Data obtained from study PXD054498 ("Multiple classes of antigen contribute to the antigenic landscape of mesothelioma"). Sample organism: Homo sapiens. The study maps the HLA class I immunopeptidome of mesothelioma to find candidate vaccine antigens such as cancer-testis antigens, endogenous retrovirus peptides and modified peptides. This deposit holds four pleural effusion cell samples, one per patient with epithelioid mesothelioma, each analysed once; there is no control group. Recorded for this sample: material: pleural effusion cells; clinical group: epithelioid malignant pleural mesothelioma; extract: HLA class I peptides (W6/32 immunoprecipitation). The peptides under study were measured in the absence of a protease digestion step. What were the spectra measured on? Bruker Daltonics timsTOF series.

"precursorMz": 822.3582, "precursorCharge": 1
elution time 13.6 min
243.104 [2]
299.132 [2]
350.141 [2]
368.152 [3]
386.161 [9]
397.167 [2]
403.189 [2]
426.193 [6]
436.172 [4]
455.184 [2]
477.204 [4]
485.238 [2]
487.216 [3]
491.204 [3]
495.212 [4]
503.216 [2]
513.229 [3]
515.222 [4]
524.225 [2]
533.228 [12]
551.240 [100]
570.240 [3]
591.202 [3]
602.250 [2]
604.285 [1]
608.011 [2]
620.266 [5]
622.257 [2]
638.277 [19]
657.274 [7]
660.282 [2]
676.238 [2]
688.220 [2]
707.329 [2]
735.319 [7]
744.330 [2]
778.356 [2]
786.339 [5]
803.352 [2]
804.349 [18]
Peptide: SPSPGSGSF
Certainty: 99%
Other candidates: -
PTMs: none | Calculated monoisotopic mass: 821.3555 Da | Matched intensity: 77% | Cleavages seen: 7 of 8 | Precursor neutral mass: 821.351 Da
Fragment ions: 551.24 y6+, 638.28 y7+, 804.35 precursor-H2O+, 533.23 y6-H2O+, 386.16 internal PGSGS, 735.32 y8+, 657.27 b8+, 426.19 b5+, 620.27 y7-H2O+, 436.17 y5-H2O+, 495.21 b6-H2O+, 570.24 b7+, 513.23 b6+, 299.13 internal PGSG, 397.17 y4+